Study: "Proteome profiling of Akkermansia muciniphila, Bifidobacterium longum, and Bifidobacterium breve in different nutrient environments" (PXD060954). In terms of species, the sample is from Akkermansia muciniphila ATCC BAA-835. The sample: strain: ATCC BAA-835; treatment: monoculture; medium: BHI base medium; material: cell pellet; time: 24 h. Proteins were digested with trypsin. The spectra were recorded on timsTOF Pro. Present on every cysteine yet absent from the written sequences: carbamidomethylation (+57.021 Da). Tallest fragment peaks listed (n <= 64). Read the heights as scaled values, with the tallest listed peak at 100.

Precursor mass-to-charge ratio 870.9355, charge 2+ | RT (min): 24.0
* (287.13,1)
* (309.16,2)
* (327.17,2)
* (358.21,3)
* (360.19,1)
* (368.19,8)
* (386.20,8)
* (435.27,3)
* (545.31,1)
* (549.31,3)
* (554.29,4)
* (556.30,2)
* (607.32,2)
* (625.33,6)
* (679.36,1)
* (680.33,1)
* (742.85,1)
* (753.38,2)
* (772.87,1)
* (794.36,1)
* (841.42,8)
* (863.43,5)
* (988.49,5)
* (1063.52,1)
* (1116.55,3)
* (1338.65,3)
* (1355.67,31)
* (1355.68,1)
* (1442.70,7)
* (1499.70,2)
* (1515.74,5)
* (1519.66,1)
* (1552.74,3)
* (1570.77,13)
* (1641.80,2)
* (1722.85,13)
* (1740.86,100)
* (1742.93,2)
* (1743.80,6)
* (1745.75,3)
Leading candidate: VAAGSPAAQFYENLFR (confident, 99%)
Precursor mass error: -3.8 ppm
Bond coverage: 12 of 15
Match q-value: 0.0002
Protein: Outer membrane autotransporter barrel domain protein (Amuc_0687, B2UPY9)
Position in protein: 684-699
Precursor neutral mass: 1739.856 Da
Cleavage: one end was not made by the enzyme
Residues whose order the peaks leave open: P6-A7, L14-R16
Fragment matches:
int SPAA	327.17
a5	358.21
b5-H2O	368.19
b5	386.20
y3	435.27
y4	549.31
b7	554.29
b8-H2O	607.32
b8	625.33
b9	753.38
y6	841.42
y7	988.49
b11	1063.52
y8	1116.55
y11-NH3	1338.65
y11	1355.68
y12	1442.70
y13	1499.70
y14-H2O	1552.74
y14	1570.77
y15	1641.80
precursor	1740.86